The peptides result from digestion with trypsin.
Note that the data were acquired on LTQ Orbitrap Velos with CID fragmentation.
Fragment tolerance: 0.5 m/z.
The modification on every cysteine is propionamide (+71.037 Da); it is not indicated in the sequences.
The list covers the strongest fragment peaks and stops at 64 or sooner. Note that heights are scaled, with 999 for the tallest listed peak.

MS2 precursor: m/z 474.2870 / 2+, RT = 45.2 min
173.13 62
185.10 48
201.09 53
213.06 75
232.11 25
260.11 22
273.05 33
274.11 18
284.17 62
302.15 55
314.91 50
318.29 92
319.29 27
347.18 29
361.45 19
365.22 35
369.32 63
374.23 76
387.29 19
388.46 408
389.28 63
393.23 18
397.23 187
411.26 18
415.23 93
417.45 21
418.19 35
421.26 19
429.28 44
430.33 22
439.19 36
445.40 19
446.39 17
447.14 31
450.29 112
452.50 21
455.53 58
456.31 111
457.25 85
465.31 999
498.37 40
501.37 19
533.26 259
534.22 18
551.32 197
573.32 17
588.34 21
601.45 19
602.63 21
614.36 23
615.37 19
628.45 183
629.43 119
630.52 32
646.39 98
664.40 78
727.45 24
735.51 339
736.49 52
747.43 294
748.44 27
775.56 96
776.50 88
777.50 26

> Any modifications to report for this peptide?
Negative.

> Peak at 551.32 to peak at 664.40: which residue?
The separation is 113.08, consistent with leucine or isoleucine (L/I) at residue mass 113.08.

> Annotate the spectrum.
p-H2O²⁺ at 465.31 | y(7) at 735.51 | y(5)-H2O at 533.26 | y(5) at 551.32 | b(4) at 397.23 | y(4) at 450.29 | y(6)-H2O at 646.39 | y(6) at 664.40 | b(2) at 213.06 | b(3) at 284.17 | y(7)+i at 736.49 | a(2) at 185.10 | b(5) at 498.37

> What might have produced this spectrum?
VLALTGAFR
Chance of being right: 99%

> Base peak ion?
The signal at m/z 465.31 corresponds to p-H2O²⁺, namely the whole peptide after loss of water.

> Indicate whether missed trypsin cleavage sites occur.
Missed sites: 0.

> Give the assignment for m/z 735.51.
You are looking at y(7) at m/z 735.51, which corresponds to the last 7 residues (ALTGAFR), charge 1+.

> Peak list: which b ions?
b2, b3, b4 and b5.